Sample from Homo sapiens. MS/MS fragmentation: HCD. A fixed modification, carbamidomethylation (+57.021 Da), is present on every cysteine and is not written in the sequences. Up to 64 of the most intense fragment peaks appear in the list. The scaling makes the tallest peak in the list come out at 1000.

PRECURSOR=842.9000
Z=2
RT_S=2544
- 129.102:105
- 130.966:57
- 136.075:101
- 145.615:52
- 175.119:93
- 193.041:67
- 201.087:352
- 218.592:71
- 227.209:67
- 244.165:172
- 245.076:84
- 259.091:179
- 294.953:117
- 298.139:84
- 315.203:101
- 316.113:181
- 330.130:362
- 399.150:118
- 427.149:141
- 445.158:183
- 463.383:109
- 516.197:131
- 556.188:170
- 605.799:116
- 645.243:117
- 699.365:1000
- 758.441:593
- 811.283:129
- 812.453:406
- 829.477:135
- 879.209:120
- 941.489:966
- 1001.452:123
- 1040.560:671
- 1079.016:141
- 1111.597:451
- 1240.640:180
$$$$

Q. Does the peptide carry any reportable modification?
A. No reportable modification.

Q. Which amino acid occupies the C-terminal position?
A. Lysine, i.e. K.

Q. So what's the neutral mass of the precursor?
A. 1683.785 Da. Working: subtract the proton mass 1.00728 from the m/z, then multiply by 2.

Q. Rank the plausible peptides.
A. EDAEEAVELPEASAPK
Match confidence: 99%

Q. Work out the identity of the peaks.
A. 129.102 [y1-H2O], 201.087 [internal AE], 244.165 [y2], 245.076 [b2], 259.091 [internal EE], 298.139 [internal PEA], 315.203 [y3], 316.113 [b3], 330.130 [internal AEE], 427.149 [b4-H2O], 445.158 [b4], 556.188 [b5-H2O], 645.243 [b6], 699.365 [y7], 812.453 [y8], 941.489 [y9], 1040.560 [y10], 1111.597 [y11], 1240.640 [y12]

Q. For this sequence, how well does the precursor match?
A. Theoretical m/z 842.8992; mass error +0.9 ppm.

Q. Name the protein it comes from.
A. Condensin-2 complex subunit H2 (NCAPH2, Q6IBW4), residues 259 to 274.

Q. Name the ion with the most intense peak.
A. That peak, m/z 699.365, is y7: the last 7 residues (PEASAPK), charge 1+.

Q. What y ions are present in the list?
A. y2, y3, y7, y8, y9, y10, y11 and y12.